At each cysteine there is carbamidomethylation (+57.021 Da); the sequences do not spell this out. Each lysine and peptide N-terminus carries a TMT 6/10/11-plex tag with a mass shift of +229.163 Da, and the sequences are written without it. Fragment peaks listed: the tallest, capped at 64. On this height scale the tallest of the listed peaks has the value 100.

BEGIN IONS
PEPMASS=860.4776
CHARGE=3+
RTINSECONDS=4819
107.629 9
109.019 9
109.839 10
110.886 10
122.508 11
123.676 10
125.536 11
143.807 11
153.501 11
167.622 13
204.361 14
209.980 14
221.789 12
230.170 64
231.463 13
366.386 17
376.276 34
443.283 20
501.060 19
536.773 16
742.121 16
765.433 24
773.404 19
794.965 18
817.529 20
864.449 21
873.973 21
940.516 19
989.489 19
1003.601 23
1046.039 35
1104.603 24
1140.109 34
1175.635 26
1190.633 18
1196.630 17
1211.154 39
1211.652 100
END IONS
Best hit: AAAQEQYSTAVARGESAGLIK (99%)
Mods: only the fixed ones
Molecular formula: C106[13C]8H189N29[15N]2O36
Error: -0.4 ppm
Cleavages seen: 10 of 20
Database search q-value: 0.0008
Species: Felis catus
Observed mass: 2578.411 Da
Residues the ladder does not order: Q4-E5, Q6-Y7, S8-R13, G14-E15, S16-G18
Assigned peaks:
ion	m/z
intact tag	230.17
b19(2+)	1046.04
y1	376.28
y20(2+)	1140.11
y19(2+)	1104.60
y8	1003.60
y6	817.53
b3	443.28
y16(2+)	940.52
b18(2+)	989.49
y14(2+)	794.97

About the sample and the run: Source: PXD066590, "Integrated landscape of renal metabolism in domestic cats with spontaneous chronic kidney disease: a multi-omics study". Organism of origin: Felis catus. The peptides result from digestion with trypsin. Acquisition was done on Orbitrap Fusion Lumos.